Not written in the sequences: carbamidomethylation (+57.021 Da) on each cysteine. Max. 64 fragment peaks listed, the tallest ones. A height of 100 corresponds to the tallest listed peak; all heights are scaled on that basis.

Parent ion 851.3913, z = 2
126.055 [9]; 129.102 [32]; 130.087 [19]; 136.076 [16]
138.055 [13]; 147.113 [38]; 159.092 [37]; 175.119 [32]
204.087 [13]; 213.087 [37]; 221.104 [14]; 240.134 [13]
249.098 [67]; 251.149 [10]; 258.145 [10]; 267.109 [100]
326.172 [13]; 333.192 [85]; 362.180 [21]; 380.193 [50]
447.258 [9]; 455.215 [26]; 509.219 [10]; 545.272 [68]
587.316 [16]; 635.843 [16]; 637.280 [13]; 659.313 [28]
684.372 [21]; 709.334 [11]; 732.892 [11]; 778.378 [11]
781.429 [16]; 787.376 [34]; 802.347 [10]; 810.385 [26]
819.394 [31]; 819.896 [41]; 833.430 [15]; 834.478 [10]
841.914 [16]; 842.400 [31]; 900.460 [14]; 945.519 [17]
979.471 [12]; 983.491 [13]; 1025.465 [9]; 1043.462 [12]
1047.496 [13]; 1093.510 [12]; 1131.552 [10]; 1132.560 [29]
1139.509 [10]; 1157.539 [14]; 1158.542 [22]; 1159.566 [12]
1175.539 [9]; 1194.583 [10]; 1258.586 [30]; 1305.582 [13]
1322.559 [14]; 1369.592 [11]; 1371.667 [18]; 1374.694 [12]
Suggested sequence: EHIM(+15.99)QM(+15.99)LQNPDWK
Match confidence: secure
Other contenders: none in contention
Modifications: oxidation on M4 and oxidation on M6
Mass error: +1.8 ppm
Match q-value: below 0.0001
Source protein: Importin-5 (IPO5, O00410)
Protein positions: 361-373
Protein's organism: Homo sapiens
Neutral mass: 1700.768 Da
Residues whose order the peaks leave open: E1-H2, P10-D11
Peaks accounted for:
* 147.11 = y1
* 333.19 = y2
* 545.27 = y4
* 659.31 = y5
* 787.38 = y6
* 900.46 = y7
* 1047.50 = y8
* 1175.54 = y9
* 267.11 = b2
* 380.19 = b3
* 1043.46 = b8
* 1369.59 = b11
* 129.10 = y1-H2O
* 130.09 = y1-NH3
* 983.49 = y8-CH4SO
* 1157.54 = y9-H2O
* 1158.54 = y9-NH3
* 1258.59 = y10-CH4SO
* 1305.58 = y10-NH3
* 1371.67 = y11-CH4SO
* 709.33 = y11-H2O^2
* 249.10 = b2-H2O
* 362.18 = b3-H2O
* 509.22 = b4-H2O
* 637.28 = b5-H2O
* 979.47 = b8-CH4SO
* 1025.47 = b8-H2O
* 1093.51 = b9-CH4SO
* 1139.51 = b9-H2O
* 819.39 = precursor-CH4SO^2
* 213.09 = int(PD)
* 251.15 = int(HI)
* 159.09 = immonium W
* 819.90 = precursor-CH4SO^2 isotope

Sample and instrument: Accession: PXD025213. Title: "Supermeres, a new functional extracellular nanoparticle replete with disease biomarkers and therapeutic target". The sample was prepared from Homo sapiens. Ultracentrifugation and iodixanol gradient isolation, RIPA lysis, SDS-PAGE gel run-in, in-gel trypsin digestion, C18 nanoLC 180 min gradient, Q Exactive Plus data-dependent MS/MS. Cleaved with trypsin. Acquired on Q Exactive Plus with HCD.